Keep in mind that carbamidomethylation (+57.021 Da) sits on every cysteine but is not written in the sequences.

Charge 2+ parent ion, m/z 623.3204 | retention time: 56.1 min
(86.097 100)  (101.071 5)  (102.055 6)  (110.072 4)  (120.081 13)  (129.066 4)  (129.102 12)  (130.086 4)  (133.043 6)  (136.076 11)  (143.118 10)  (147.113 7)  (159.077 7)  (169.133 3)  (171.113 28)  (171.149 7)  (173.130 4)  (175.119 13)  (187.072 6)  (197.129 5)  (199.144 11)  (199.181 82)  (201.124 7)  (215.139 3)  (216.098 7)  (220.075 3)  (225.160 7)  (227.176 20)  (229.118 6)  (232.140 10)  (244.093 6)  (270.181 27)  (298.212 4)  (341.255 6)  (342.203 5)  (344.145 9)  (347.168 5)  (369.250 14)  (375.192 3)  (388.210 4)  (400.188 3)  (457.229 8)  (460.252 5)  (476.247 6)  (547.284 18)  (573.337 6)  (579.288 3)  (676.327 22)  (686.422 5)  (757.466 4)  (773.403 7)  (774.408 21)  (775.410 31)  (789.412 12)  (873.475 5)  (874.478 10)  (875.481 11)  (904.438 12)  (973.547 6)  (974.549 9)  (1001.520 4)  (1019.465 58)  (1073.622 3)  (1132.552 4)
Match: LIDDLEATAER
Conf.: very high
Error: +1.1 ppm | Backbone bonds with an ion: 8 of 10 | Source protein: PX domain-containing protein (GL50803_0016595, A8B344) | Protein positions: 1095-1105 | Protein's organism: Giardia intestinalis | Observed mass: 1244.626 Da | Order not fixed by the main ion series: T8-E10
Interpreted peaks: y1 175.119; y4 476.247; y5 547.284; y6 676.327; y7 789.412; y8 904.438; y9 1019.465; y10 1132.552; b2 227.176; b3 342.203; b4 457.229; a2 199.181; int. ID-CO 201.124; int. ID 229.118; int. IDD 344.145; immonium L/I 86.097; immonium E 102.055

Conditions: Derived from Giardia lamblia ATCC 50803. Proteins were proteolysed with trypsin. MS/MS on Q Exactive Plus, fragmentation by HCD.